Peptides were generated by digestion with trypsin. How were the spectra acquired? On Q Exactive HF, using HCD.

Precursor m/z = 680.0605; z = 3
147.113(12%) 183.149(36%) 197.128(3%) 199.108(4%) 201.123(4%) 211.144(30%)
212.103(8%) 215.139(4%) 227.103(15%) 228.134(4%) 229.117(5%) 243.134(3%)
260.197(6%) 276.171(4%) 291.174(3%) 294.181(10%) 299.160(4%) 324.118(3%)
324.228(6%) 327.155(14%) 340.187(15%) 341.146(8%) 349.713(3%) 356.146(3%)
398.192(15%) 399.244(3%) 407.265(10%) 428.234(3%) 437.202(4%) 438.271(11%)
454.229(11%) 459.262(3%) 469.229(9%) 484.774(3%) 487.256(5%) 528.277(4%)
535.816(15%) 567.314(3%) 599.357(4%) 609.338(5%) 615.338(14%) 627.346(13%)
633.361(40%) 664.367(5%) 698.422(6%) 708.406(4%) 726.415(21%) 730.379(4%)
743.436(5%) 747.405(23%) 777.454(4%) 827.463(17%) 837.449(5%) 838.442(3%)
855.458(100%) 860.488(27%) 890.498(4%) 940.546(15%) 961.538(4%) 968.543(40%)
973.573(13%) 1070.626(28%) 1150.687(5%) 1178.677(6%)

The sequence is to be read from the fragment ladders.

The precursor m/z of 680.0605 at charge 3+ translates to a neutral mass of 2037.160 Da.

From a start of water plus a proton (19.018), the y ions read from the C-terminal end:
y1 147.113: +128.095 = K
y2 294.181: +147.068 = F
y3 407.265: +113.084 = L/I
y5 633.361: +226.096 = a gap that could be E + P
y6 747.405: +114.044 = N
y7 860.488: +113.083 = L/I
y8 973.573: +113.085 = L/I
y9 1070.626: +97.053 = P
Last y -> MH+ (whole peptide): 967.54 = a gap, left open

Start at 1.007 (a proton) and follow the b series from the N-terminus:
b2 243.134: +242.127 = a gap that could be E + L/I, or K + N
b4 528.277: +285.143 = a gap that could be E + R, or V + W
b5 627.346: +99.069 = V
b6 726.415: +99.069 = V
b7 855.458: +129.043 = E
b8 968.543: +113.085 = L/I
b10 1178.677: +210.134 = a gap that could be L/I + P

The steps fix <gap 242.127><gap 285.143>VVELPLLN<gap 226.096>LFK, where a mass stands for residues that they leave open. Leu and Ile weigh the same, so both are written L.

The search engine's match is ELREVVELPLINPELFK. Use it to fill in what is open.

242.127 = EL (calculated 242.127)
285.143 = RE (calculated 285.144)
226.096 = PE (calculated 226.095)
The whole peptide comes to 2037.151 Da, against 2037.160 measured.

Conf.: 99%
Identified fragments: 147.113 [y1], 183.149 [int(LP-CO)], 199.108 [int(PE-CO)], 201.123 [int(EV-CO)], 211.144 [int(LP)], 212.103 [int(NP)], 215.139 [a2], 227.103 [int(PE)], 228.134 [int(IN)], 229.117 [int(EV)], 243.134 [b2], 276.171 [y2-H2O], 294.181 [y2], 324.228 [int(LPL)], 340.187 [int(ELP)], 341.146 [int(NPE)], 407.265 [y3], 428.234 [b7 2+], 438.271 [int(PLIN)], 454.229 [int(INPE)], 484.774 [b8 2+], 487.256 [int(PELF)], 528.277 [b4], 535.816 [y9 2+], 609.338 [b5-H2O], 627.346 [b5], 633.361 [y5], 664.367 [int(PLINPE)], 698.422 [a6], 708.406 [b6-H2O], 726.415 [b6], 730.379 [y6-NH3], 747.405 [y6], 827.463 [a7], 837.449 [b7-H2O], 855.458 [b7], 860.488 [y7], 940.546 [a8], 968.543 [b8], 973.573 [y8], 1070.626 [y9], 1150.687 [a10], 1178.677 [b10]